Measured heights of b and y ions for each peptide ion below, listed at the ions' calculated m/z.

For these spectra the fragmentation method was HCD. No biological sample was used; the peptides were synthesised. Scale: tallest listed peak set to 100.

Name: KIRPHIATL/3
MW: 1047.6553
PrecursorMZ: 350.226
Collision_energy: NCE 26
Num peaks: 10
132.102 64 y1
233.150 17 y2
316.703 40 b5^2+
373.245 48 b6^2+
398.287 5 b3
408.764 100 b7^2+
459.288 50 b8^2+
632.399 47 b5
745.483 3 b6
816.520 3 b7

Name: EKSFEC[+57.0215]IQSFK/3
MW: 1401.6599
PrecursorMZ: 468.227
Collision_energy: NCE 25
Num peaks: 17
147.113 15 y1
255.140 6 y4^2+
294.181 12 y2
311.682 10 y5^2+
381.213 50 y3
391.163 4 b6^2+
391.697 17 y6^2+
456.218 10 y7^2+
492.245 53 b4
509.272 100 y4
621.288 7 b5
622.356 59 y5
637.316 6 y10^2+
781.319 22 b6
782.387 41 y6
894.403 4 b7
911.429 3 y7

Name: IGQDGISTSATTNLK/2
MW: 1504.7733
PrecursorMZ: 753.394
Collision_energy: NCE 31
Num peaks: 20
147.113 5 y1
171.113 7 b2
260.197 5 y2
299.171 12 b3
374.240 9 y3
414.198 15 b4
471.220 11 b5
475.287 12 y4
576.335 13 y5
584.304 3 b6
647.372 12 y6
668.341 2 y13^2+
671.336 2 b7
734.404 23 y7
835.452 26 y8
922.484 100 y9
1035.568 13 y10
1092.589 30 y11
1207.616 27 y12
1392.697 7 y14

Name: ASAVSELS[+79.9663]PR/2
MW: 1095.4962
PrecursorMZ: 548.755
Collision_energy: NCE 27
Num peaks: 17
159.076 10 b2
175.119 3 y1
230.114 17 b3
272.172 29 y2
329.182 13 b4
384.668 1 y6^2+
416.214 2 b5
434.202 5 y7^2+
439.170 9 y3
469.721 2 y8^2+
545.257 2 b6
552.254 11 y4
681.297 9 y5
768.329 100 y6
867.397 26 y7
938.434 13 y8
1025.466 2 y9

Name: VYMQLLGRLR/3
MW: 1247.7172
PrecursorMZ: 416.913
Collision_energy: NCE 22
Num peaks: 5
263.139 8 b2
364.250 2 y6^2+
428.280 9 y7^2+
493.800 100 y8^2+
575.332 61 y9^2+

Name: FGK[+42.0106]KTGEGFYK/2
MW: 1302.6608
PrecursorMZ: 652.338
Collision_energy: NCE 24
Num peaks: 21
147.113 36 y1
205.097 5 b2
310.176 44 y2
375.203 100 b3
457.245 6 y3
497.753 8 b9^2+
503.298 14 b4
514.266 31 y4
550.293 71 y9^2+
578.803 85 y10^2+
604.345 15 b5
661.367 3 b6
700.330 33 y6
790.409 22 b7
801.378 95 y7
847.431 9 b8
929.473 75 y8
994.499 38 b9
1099.578 7 y9
1156.600 5 y10
1157.563 35 b10

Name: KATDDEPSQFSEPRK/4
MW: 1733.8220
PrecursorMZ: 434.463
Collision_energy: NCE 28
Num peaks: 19
147.113 6 y1
200.139 7 b2
200.637 9 y3^2+
301.187 8 b3
308.674 2 y5^2+
359.189 42 y9^3+
382.208 11 y6^2+
400.267 41 y3
416.214 22 b4
446.238 7 y7^2+
489.754 29 y8^2+
529.309 7 y4
531.241 87 b5
538.280 100 y9^2+
616.341 32 y5
660.284 14 b6
763.410 34 y6
891.468 14 y7
978.500 19 y8

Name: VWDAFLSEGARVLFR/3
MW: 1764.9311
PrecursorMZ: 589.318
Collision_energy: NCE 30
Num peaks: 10
175.119 2 y1
286.155 10 b2
401.182 5 b3
409.753 3 y7^2+
517.791 5 y9^2+
574.333 10 y10^2+
647.867 17 y11^2+
683.385 29 y12^2+
740.899 100 y13^2+
833.939 23 y14^2+

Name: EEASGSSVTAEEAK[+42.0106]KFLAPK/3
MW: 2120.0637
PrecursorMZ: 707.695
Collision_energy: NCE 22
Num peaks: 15
147.113 1 y1
244.166 4 y2
259.092 12 b2
315.203 1 y3
330.130 3 b3
601.843 2 y10^2+
637.361 4 y11^2+
687.885 24 y12^2+
737.419 15 y13^2+
780.935 37 y14^2+
824.451 39 y15^2+
852.962 100 y16^2+
896.478 74 y17^2+
931.997 66 y18^2+
996.518 3 y19^2+

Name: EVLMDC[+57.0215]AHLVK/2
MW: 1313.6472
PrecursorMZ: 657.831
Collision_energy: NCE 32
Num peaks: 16
147.113 44 y1
229.118 76 b2
246.181 19 y2
342.202 17 b3
359.265 12 y3
364.200 4 y6^2+
421.713 6 y7^2+
487.233 21 y8^2+
496.324 18 y4
543.775 31 y9^2+
567.361 4 y5
593.310 4 y10^2+
727.392 24 y6
842.419 100 y7
973.459 94 y8
1086.543 70 y9